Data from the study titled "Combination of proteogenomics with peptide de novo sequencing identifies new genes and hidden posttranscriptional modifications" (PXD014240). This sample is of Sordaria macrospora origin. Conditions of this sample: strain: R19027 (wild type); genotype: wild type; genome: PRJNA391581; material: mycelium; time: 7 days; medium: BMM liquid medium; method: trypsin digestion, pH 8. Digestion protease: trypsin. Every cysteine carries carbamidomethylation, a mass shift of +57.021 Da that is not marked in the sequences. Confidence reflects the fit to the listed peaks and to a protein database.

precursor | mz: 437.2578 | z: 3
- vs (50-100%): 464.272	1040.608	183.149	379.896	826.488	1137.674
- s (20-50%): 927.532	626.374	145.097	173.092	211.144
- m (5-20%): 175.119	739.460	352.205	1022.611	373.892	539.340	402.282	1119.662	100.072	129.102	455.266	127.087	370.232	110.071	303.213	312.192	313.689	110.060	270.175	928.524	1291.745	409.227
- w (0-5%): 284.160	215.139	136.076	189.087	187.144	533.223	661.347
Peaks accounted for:
* 175.119 = y1 +R
* 303.213 = y2 +K
* 402.282 = y3 +V
* 539.340 = y4 +H
* 270.175 = y4^2+
* 626.374 = y5 +S
* 313.689 = y5^2+
* 739.460 = y6 +L
* 370.232 = y6^2+
* 826.488 = y7 +S
* 927.532 = y8 +T
* 464.272 = y8^2+
* 1137.674 = y10 +PL
* 379.896 = y10^3+
* 173.092 = b2 +AT
* 455.266 = y8-18^2+
* 1022.611 = y9-18
* 1119.662 = y10-18
* 145.097 = a2
* 183.149 = int. PL-28
* 187.144 = int. LT-28
* 189.087 = int. TS
* 211.144 = int. PL
* 215.139 = int. LT
* 312.192 = int. TPL
* 110.071 = immonium H
Top candidate: ATPLTSLSHVKR (near certain)
Mods: none | Molecular formula: C57H100N18O17 | Precursor mass error: +0.1 ppm | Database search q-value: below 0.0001 | From protein: prephenate dehydratase (SMACR_12089, A0A8S8ZTI3) | Residues: 132-143 | Residues the ladder does not order: A1-T2, P3-L4